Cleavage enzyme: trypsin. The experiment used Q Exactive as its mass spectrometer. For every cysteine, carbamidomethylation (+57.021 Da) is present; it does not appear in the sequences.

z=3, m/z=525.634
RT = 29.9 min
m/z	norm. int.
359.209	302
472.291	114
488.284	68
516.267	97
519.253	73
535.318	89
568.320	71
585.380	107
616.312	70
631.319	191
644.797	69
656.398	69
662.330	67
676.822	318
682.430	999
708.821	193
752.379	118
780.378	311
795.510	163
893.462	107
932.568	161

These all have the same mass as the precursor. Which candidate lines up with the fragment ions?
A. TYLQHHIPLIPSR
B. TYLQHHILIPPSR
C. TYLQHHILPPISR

A (TYLQHHIPLIPSR). Count of matched b and y ions: 9 for A, 7 for B and 7 for C.

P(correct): 0.99
Fragment assignments:
  682.430 y_6
  780.378 b_6
  359.209 y_3
  795.510 y_7
  932.568 y_8
  472.291 y_4
  893.462 b_7
  585.380 y_5
  516.267 internal-LQHH
  535.318 y_9^2